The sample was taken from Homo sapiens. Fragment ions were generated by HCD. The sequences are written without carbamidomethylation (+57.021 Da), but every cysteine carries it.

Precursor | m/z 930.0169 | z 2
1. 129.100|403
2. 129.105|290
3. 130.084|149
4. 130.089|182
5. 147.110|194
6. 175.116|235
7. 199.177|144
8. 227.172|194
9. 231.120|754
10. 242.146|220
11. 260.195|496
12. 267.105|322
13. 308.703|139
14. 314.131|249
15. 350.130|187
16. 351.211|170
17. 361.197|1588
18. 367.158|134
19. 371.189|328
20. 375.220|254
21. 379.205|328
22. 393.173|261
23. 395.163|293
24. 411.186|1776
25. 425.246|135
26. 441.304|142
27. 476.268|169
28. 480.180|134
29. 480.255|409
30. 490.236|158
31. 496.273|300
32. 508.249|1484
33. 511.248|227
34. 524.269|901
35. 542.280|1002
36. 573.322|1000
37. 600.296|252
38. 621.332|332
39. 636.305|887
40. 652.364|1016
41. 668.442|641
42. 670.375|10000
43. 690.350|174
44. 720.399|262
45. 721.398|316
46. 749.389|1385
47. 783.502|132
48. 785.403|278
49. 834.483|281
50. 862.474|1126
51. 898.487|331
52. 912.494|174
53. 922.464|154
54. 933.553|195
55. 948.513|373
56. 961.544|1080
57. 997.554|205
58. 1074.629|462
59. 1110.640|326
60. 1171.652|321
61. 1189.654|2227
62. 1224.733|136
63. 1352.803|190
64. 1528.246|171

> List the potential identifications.
(+42.01)-AKHEQILVLDPPTDLK
Estimated probability: 99%

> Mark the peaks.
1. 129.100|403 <?>
2. 129.105|290 <?>
3. 130.084|149 <?>
4. 130.089|182 <y1-NH3+>
5. 147.110|194 <y1+>
6. 175.116|235 <?>
7. 199.177|144 <?>
8. 227.172|194 <?>
9. 231.120|754 <?>
10. 242.146|220 <b2+>
11. 260.195|496 <y2+>
12. 267.105|322 <internal HE>
13. 308.703|139 <?>
14. 314.131|249 <internal PTD>
15. 350.130|187 <?>
16. 351.211|170 <a3+>
17. 361.197|1588 <b3-H2O+>
18. 367.158|134 <?>
19. 371.189|328 <internal EQI>
20. 375.220|254 <y3+>
21. 379.205|328 <b3+>
22. 393.173|261 <?>
23. 395.163|293 <internal HEQ>
24. 411.186|1776 <internal DPPT>
25. 425.246|135 <?>
26. 441.304|142 <?>
27. 476.268|169 <y4+>
28. 480.180|134 <?>
29. 480.255|409 <a4+>
30. 490.236|158 <b4-H2O+>
31. 496.273|300 <?>
32. 508.249|1484 <b4+>
33. 511.248|227 <?>
34. 524.269|901 <internal PPTDL>
35. 542.280|1002 <?>
36. 573.322|1000 <y5+>
37. 600.296|252 <?>
38. 621.332|332 <?>
39. 636.305|887 <b5+>
40. 652.364|1016 <y6-H2O+>
41. 668.442|641 <?>
42. 670.375|10000 <y6+>
43. 690.350|174 <?>
44. 720.399|262 <?>
45. 721.398|316 <a6+>
46. 749.389|1385 <b6+>
47. 783.502|132 <?>
48. 785.403|278 <y7+>
49. 834.483|281 <a7+>
50. 862.474|1126 <b7+>
51. 898.487|331 <y8+>
52. 912.494|174 <?>
53. 922.464|154 <?>
54. 933.553|195 <a8+>
55. 948.513|373 <?>
56. 961.544|1080 <b8+>
57. 997.554|205 <y9+>
58. 1074.629|462 <b9+>
59. 1110.640|326 <y10+>
60. 1171.652|321 <b10-H2O+>
61. 1189.654|2227 <b10+>
62. 1224.733|136 <?>
63. 1352.803|190 <?>
64. 1528.246|171 <?>